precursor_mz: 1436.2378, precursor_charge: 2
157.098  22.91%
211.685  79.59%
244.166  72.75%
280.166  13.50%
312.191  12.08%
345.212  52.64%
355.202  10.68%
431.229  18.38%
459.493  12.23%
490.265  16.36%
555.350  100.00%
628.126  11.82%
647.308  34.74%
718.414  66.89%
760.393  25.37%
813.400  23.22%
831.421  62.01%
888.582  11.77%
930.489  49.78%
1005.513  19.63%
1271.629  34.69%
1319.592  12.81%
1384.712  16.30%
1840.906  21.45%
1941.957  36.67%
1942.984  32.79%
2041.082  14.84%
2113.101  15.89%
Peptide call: SPLGYELAVTDIEVIHEATDYPITPK 99%
Modified residues: none
Molecular formula: C131H203N29O43
Calculated mass: 2870.4590 Da
Source protein: Asparagine--tRNA ligase (asnS, P39772)
Organism: Bacillus subtilis
Observed mass: 2870.461 Da
Residues whose order the peaks leave open: S1-G4, Y5-E6, D11-V14, H16-E17, A18-D20, P22-I23, P25-K26
Matched peaks:
157.098,a2
244.166,y2
280.166,b3-H2O
312.191,int. PIT
345.212,y3
355.202,b4
431.229,int. PLGY
555.350,y5
647.308,b6
718.414,y6
760.393,b7
813.400,b8-H2O
831.421,b8
930.489,b9
1005.513,y9
1271.629,y11
1384.712,y12
1840.906,y16
1941.957,y17
2041.082,y18

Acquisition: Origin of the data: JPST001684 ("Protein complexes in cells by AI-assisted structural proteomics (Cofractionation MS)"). The sample originates from Bacillus subtilis subsp. subtilis str. 168. Recorded for this sample: strain: 168. Proteins were subjected to digestion with trypsin. The measurements were made on Q Exactive.